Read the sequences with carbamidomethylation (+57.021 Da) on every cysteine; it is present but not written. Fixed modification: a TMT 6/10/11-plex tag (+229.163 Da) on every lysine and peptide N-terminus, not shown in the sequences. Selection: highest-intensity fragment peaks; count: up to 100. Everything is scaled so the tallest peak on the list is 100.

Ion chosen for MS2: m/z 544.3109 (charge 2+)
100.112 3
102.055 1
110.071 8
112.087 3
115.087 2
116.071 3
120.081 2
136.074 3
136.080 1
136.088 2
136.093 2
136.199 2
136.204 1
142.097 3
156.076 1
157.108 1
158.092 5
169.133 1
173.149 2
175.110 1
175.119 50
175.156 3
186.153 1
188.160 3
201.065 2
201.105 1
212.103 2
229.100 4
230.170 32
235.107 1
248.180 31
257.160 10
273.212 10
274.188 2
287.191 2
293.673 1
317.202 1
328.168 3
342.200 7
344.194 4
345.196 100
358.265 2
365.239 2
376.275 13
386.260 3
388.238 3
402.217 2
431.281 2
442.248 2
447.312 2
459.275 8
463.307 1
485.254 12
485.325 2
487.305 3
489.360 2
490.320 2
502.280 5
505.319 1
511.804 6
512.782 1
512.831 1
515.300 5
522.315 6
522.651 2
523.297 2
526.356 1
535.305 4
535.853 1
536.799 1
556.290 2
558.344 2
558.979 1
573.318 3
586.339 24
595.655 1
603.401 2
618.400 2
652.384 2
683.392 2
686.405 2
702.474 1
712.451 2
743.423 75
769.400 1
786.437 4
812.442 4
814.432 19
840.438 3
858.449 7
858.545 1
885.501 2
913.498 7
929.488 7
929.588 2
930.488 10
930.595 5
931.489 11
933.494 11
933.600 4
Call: N(deam)GIAPMVR
Confidence in the match: 99%
Other candidates: none
Elemental formula: C44[13C]4H83N12[15N]O13S
Calculated monoisotopic mass: 1086.6059 Da
Error: +1.3 ppm
Intensity explained: 60%
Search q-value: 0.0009
Protein: Sulfite reductase (tusE, A0A6P1ZFL0)
Location: 60-67
Protein's organism: Oceanidesulfovibrio marinus
Measured neutral mass: 1086.607 Da
Order not shown by the fragments: none
Peak identities: 345.196 [b1] | 743.423 [y7] | 175.119 [y1] | 230.170 [tag ion] | 586.339 [b4] | 814.432 [b6] | 485.254 [y4-NH3] | 257.160 [y2-NH3] | 913.498 [b7] | 158.092 [y1-NH3] | 515.300 [b3] | 502.280 [y4] | 535.305 [precursor-H2O++] | 229.100 [int. PM] | 786.437 [a6] | 573.318 [y5] | 112.087 [immonium R-NH3] | 328.168 [int. PMV] | 487.305 [a3] | 558.344 [a4] | 885.501 [a7] | 402.217 [b2] | 556.290 [y5-NH3] | 274.188 [y2] | 683.392 [b5] | 686.405 [y6] | 157.108 [y1-H2O] | 201.105 [int. PM-CO] | 317.202 [a1]

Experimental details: Source organism: Oceanidesulfovibrio marinus. Sample conditions: run type: fraction series; strain: CS1; material: cells. The proteins had been digested by trypsin. Fragmentation: HCD; instrument: Q Exactive Plus.